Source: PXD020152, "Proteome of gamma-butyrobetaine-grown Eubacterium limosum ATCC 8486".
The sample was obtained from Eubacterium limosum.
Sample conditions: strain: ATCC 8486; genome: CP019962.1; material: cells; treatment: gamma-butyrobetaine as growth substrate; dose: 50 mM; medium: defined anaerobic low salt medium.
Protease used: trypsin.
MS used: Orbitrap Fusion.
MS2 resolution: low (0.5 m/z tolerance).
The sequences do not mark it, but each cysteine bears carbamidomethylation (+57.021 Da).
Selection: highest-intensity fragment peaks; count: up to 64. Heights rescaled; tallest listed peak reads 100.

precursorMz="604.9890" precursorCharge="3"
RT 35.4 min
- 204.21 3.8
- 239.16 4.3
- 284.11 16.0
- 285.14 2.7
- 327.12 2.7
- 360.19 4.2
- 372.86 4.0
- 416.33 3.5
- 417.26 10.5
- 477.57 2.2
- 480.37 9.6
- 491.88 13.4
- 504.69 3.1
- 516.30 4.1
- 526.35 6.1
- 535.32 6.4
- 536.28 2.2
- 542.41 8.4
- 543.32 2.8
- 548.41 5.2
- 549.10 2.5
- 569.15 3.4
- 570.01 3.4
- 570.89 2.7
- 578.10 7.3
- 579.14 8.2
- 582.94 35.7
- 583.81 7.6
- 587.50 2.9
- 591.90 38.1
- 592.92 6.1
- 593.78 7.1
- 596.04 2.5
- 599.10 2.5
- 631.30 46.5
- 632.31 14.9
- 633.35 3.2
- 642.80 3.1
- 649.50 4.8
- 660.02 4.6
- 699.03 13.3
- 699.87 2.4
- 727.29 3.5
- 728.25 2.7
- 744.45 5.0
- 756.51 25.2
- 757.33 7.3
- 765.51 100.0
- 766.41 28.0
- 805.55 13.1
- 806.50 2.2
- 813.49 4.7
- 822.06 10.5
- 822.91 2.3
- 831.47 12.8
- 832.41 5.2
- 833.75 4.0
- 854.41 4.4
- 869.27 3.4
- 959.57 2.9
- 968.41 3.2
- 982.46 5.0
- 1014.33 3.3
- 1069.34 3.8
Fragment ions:
mz,ion
204.21,y(2)
284.11,b(3)
360.19,y(4)
416.33,y(9)++
417.26,y(5)
480.37,y(10)++
491.88,b(9)++
516.30,y(6)
582.94,b(11)-H2O++
591.90,b(11)++
631.30,y(7)
632.31,y(7) iso1
660.02,y(13)++
699.03,b(13)++
744.45,y(8)
765.51,y(15)++
805.55,b(16)++
822.06,y(16)++
831.47,y(9)
832.41,y(9) iso1
854.41,b(8)
959.57,y(10)
982.46,b(9)
Ranking:
- GILPNDPFQSIDVGGVGK 99%
Modifications: none
Elemental formula: C81H129N21O26
Theoretical neutral mass: 1811.9418 Da
Error: +1.9 ppm
Bonds covered: 11 of 17